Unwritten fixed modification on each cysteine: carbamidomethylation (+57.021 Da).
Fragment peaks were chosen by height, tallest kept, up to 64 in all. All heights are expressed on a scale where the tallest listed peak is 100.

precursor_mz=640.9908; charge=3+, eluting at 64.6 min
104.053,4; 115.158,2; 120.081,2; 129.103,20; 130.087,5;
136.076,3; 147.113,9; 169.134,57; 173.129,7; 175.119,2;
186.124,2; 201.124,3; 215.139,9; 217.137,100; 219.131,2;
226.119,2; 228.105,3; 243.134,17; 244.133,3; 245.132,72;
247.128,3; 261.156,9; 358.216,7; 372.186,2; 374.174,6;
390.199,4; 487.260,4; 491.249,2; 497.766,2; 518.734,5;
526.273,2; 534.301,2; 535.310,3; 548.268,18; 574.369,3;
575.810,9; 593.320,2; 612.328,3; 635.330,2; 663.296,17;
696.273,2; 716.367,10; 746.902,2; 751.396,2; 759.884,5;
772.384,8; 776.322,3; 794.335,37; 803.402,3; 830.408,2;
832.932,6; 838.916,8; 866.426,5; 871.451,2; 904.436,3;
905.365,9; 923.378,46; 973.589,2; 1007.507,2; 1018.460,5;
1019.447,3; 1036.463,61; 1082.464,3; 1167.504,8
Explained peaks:
104.053  Imm-M
129.103  y1-18
130.087  y1-17
147.113  y1
217.137  a2
245.132  b2
574.369  y5
716.367  y13^2+
759.884  y14^2+
803.402  y15^2+
830.408  y16-17^2+
838.916  y16^2+
904.436  y17^2+
973.589  y9
Top hit: IMASSPDMDQATVSALRK (prob. 0.90)
Mods: none | Chemical formula: C79H137N23O28S2 | Calculated monoisotopic mass: 1919.9445 Da | Error: +3.2 ppm | Intensity explained: 37% | Protein's organism: Mus musculus | Observed mass: 1919.951 Da | Order not shown by the fragments: P6-D9, Q10-V13, S14-R17
Another precursor seems to contribute: LMIEMDGTENK/2 at m/z 640.80, with y2 261.156, b3 358.216, y3 390.199, b4 487.260, y4 491.249, y5 548.268, y6 663.296, y7 794.335, y8 923.378, y9 1036.463, y10 1167.504

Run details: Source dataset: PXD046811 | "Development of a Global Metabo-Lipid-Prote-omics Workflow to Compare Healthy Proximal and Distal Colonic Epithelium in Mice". Organism(s): Mus musculus. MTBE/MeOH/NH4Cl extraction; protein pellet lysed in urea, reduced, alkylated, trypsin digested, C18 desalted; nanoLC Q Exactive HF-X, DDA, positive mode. Experimental condition: genotype: wild type; health: healthy. Proteins were proteolysed with trypsin. The peptide ions were fragmented by HCD; the mass spectrometer was Q Exactive HF-X.